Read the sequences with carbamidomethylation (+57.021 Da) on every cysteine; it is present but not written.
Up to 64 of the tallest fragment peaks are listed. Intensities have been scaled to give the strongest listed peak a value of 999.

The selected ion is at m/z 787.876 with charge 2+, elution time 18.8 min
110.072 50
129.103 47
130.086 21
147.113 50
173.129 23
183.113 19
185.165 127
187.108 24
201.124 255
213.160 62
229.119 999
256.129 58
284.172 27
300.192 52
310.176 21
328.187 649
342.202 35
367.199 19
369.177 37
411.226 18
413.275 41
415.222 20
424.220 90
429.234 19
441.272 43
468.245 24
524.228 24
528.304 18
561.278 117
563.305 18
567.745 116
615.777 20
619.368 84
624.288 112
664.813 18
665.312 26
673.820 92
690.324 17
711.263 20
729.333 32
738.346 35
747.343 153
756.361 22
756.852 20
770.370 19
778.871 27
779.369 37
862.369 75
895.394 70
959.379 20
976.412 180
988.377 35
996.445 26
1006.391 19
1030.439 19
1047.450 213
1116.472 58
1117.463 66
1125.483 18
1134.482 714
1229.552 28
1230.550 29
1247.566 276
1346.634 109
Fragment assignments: 147.11 is y1 +K, 310.18 is y2 +Y, 367.20 is y3 +G, 424.22 is y4 +G, 561.28 is y5 +H, 690.32 is y6 +E, 747.34 is y7 +G, 862.37 is y8 +D, 976.41 is y9 +N, 1047.45 is y10 +A, 524.23 is y10 2+, 1134.48 is y11 +S, 567.75 is y11 2+, 1247.57 is y12 +I, 624.29 is y12 2+, 1346.63 is y13 +V, 673.82 is y13 2+, 738.35 is y14 2+ +E, 229.12 is b2 +VE, 328.19 is b3 +V, 441.27 is b4 +I, 528.30 is b5 +S, 129.10 is y1-H2O, 130.09 is y1-NH3, 729.33 is y7-H2O, 959.38 is y9-NH3, 1116.47 is y11-H2O, 1117.46 is y11-NH3, 1229.55 is y12-H2O, 1230.55 is y12-NH3, 615.78 is y12-NH3 2+, 664.81 is y13-H2O 2+, 665.31 is y13-NH3 2+, 201.12 is a2, 300.19 is a3, 413.28 is a4, 778.87 is prec-H2O 2+, 779.37 is prec-NH3 2+, 185.17 is int. VI-CO, 213.16 is int. VI, 342.20 is int. EVI, 429.23 is int. EVIS, 110.07 is Imm-H
Leading candidate: VEVISANDGEHGGYK - near certain
Modifications: none | Chemical formula: C67H103N19O25 | Calculated monoisotopic mass: 1573.7372 Da | Explained intensity: 89% | Bonds covered: 14 of 14 | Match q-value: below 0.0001 | Organism: Photorhabdus laumondii | Order not shown by the fragments: none

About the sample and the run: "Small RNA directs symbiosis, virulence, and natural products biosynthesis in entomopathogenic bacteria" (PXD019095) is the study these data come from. Species sampled: Photorhabdus laumondii. enzyme=trypsin. Acquisition instrument: Q Exactive.